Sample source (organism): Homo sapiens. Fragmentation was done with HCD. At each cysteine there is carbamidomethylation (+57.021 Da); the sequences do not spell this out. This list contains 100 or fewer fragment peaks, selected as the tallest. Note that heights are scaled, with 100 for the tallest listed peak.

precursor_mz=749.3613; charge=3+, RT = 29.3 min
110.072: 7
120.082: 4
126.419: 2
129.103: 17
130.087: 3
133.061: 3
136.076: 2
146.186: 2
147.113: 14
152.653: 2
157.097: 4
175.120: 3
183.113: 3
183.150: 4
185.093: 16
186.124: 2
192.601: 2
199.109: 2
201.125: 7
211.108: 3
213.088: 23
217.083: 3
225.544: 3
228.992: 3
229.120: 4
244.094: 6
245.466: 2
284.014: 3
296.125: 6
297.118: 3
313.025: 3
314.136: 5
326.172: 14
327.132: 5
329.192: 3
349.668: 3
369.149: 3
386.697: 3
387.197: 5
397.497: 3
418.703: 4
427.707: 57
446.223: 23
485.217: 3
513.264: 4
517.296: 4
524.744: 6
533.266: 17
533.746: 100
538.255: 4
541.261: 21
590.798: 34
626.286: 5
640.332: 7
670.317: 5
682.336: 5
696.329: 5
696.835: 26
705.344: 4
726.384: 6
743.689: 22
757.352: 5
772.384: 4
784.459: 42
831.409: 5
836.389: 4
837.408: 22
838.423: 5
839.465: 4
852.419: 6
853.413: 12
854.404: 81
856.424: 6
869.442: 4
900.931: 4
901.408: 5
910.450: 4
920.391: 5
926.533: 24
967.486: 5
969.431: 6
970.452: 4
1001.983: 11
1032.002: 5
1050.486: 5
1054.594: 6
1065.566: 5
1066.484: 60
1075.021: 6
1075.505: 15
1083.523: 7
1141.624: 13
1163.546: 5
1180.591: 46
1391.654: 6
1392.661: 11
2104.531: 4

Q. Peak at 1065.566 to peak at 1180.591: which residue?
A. That is a gap of 115.025, so it matches aspartate (D) (residue mass 115.027).

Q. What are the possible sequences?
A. PSENLGKEPLDPDPSHSPSDK
P(correct): 0.99

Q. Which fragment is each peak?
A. 533.746: y10++, 854.404: y8+, 1066.484: y10+, 427.707: y8++, 1180.591: b11+, 590.798: b11++, 696.835: b13++, 446.223: y4+, 213.088: internal DP, 743.689: precursor-NH3+++, 837.408: b8-H2O+, 541.261: b5+, 533.266: y5+, 129.103: y1-H2O+, 185.093: b2+, 326.172: internal PLD, 147.113: y1+, 853.413: y16++, 1392.661: b13+, 110.072: immonium H, 201.125: internal LD-CO, 296.125: b3-H2O+, 969.431: y9+, 1391.654: y13+, 244.094: internal EN, 524.744: y10-H2O++, 726.384: b7+, 1075.021: y20++, 314.136: b3+, 757.352: y7+, 670.317: y6+, 696.329: y13++, 1163.546: b11-NH3+, 1065.566: b10+, 1050.486: b20++, 538.255: internal PLDPD, 900.931: b17++, 418.703: y8-H2O++, 157.097: a2+, 836.389: y8-H2O+, 229.120: internal LD, 217.083: internal SE, 485.217: y9++, 130.087: y1-NH3+, 186.124: internal GK